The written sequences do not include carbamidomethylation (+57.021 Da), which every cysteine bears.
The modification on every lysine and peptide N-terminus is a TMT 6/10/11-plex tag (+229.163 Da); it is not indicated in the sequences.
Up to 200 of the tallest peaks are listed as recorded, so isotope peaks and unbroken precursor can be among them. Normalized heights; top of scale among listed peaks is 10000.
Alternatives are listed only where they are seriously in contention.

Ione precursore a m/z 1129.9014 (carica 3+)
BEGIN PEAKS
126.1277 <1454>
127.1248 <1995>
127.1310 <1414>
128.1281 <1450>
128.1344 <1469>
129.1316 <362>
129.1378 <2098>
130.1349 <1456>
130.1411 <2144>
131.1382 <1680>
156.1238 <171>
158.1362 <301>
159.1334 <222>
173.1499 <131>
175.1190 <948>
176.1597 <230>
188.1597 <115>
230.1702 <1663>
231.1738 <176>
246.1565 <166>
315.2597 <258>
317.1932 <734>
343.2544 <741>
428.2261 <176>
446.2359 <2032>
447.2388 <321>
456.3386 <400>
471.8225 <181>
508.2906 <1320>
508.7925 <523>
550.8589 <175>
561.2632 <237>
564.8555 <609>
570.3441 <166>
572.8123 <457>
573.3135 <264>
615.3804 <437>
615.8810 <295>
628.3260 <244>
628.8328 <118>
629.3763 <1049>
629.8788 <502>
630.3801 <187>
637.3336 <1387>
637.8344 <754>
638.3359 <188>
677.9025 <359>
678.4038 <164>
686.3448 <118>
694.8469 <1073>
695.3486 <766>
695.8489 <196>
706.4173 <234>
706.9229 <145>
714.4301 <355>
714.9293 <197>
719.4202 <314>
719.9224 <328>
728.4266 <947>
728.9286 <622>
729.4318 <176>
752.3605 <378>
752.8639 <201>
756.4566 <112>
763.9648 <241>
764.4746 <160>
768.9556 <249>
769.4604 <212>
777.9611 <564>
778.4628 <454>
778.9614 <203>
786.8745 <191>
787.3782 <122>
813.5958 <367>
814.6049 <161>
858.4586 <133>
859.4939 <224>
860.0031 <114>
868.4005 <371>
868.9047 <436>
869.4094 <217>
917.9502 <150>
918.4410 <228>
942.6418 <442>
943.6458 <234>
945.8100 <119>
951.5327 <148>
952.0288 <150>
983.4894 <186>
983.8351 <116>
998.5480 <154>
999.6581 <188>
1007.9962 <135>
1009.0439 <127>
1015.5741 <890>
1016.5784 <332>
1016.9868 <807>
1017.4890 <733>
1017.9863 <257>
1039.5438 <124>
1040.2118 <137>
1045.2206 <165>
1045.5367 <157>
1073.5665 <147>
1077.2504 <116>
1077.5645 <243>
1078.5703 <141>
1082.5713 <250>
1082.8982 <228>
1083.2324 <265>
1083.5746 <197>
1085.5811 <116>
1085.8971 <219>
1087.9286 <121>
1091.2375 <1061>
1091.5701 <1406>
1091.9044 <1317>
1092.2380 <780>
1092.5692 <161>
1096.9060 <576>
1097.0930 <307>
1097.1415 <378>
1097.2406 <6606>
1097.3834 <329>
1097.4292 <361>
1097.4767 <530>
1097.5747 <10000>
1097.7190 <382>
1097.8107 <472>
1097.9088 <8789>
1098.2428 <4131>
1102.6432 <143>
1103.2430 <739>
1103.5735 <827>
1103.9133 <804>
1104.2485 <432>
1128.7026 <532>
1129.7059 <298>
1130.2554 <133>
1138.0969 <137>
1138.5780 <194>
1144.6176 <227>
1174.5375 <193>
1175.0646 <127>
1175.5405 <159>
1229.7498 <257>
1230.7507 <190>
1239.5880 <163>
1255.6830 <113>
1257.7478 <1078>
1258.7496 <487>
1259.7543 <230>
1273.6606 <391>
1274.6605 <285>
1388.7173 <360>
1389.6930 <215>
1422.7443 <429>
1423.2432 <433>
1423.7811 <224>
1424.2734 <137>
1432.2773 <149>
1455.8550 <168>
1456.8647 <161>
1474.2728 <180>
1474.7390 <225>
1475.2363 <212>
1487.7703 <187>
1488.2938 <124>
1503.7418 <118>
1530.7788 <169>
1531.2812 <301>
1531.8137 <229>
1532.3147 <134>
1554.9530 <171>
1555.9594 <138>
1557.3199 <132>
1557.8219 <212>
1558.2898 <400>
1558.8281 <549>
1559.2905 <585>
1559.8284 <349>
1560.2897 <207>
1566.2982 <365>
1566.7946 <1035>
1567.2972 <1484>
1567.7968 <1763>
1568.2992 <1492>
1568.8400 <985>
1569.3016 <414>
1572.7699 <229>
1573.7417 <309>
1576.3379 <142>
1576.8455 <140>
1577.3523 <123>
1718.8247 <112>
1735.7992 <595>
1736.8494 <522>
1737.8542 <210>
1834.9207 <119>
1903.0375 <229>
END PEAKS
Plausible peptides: {"LLKEGEEPTVYS(ph)DDEEPKDEAAR": "confident"}
PTMs: phosphorylation on S12; Precursor mass error: +2.5 ppm; Matched intensity: 49%; Backbone bonds with an ion: 21 of 22; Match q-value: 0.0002; Protein: Membrane-associated progesterone receptor component 1 (Pgrmc1, P70580); Location: 170-192; Measured neutral mass: 3386.682 Da
What each peak is: 126.1277 -> reporter | 127.1248 -> reporter | 127.1310 -> reporter | 128.1281 -> reporter | 128.1344 -> reporter | 129.1316 -> reporter | 129.1378 -> reporter | 130.1349 -> reporter | 130.1411 -> reporter | 131.1382 -> reporter | 175.1190 -> y1 | 230.1702 -> whole tag | 231.1738 -> whole tag 13C | 246.1565 -> y2 | 315.2597 -> a1 | 317.1932 -> y3 | 343.2544 -> b1 | 428.2261 -> y4-H2O | 446.2359 -> y4 | 447.2388 -> y4 13C | 456.3386 -> b2 | 471.8225 -> b4 2+ | 508.2906 -> y7 2+ | 508.7925 -> y7 2+ 13C | 561.2632 -> y5 | 564.8555 -> b6 2+ | 570.3441 -> internal PKD | 572.8123 -> y8 2+ | 573.3135 -> y8 2+ 13C | 628.3260 -> y9-H2O 2+ | 628.8328 -> y9-H2O 2+ 13C | 629.3763 -> b7 2+ | 629.8788 -> b7 2+ 13C | 630.3801 -> b7 2+ 13C2 | 637.3336 -> y9 2+ | 637.8344 -> y9 2+ 13C | 638.3359 -> y9 2+ 13C2 | 677.9025 -> b8 2+ | 678.4038 -> b8 2+ 13C | 694.8469 -> y10 2+ | 695.3486 -> y10 2+ 13C | 695.8489 -> y10 2+ 13C2 | 719.4202 -> b9-H2O 2+ | 719.9224 -> b9-H2O 2+ 13C | 728.4266 -> b9 2+ | 728.9286 -> b9 2+ 13C | 729.4318 -> b9 2+ 13C2 | 752.3605 -> y11 2+ | 752.8639 -> y11 2+ 13C | 768.9556 -> b10-H2O 2+ | 769.4604 -> b10-H2O 2+ 13C | 777.9611 -> b10 2+ | 778.4628 -> b10 2+ 13C | 778.9614 -> b10 2+ 13C2 | 786.8745 -> y12-H3PO4 2+ | 787.3782 -> y12-H3PO4 2+ 13C | 813.5958 -> b3 | 814.6049 -> b3 13C | 859.4939 -> b11 2+ | 860.0031 -> b11 2+ 13C | 868.4005 -> y13-H3PO4 2+ | 868.9047 -> y13-H3PO4 2+ 13C | 869.4094 -> y13-H3PO4 2+ 13C2 | 942.6418 -> b4 | 943.6458 -> b4 13C | 998.5480 -> y7-NH3 | 999.6581 -> b5 | 1015.5741 -> y7 | 1016.5784 -> y7 13C | 1016.9868 -> y16-H3PO4 2+ | 1017.4890 -> y16-H3PO4 2+ 13C | 1017.9863 -> y16-H3PO4 2+ 13C2 | 1097.2406 -> p-H3PO4 3+ | 1144.6176 -> y8 | 1174.5375 -> y19-H3PO4 2+ | 1229.7498 -> a7 | 1230.7507 -> a7 13C | 1257.7478 -> b7 | 1258.7496 -> b7 13C | 1259.7543 -> b7 13C2 | 1273.6606 -> y9 | 1274.6605 -> y9 13C | 1422.7443 -> b19-H3PO4 2+ | 1423.2432 -> b19-H3PO4 2+ 13C | 1455.8550 -> b9 | 1456.8647 -> b9 13C | 1558.2898 -> b22-H3PO4 2+ | 1735.7992 -> y13-H3PO4

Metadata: The sample was obtained from Rattus norvegicus. Experimental condition: strain: INS-1E; material: cell lysate; medium: Krebs-Ringer bicarbonate HEPES buffer; extract: TiO2 phosphopeptide-enriched; multiplexed conditions: high glucose 16.7 mM and low glucose 2.5 mM at 5, 30 and 60 min. Enzyme used for proteolysis: trypsin. The data come from LTQ Orbitrap Elite.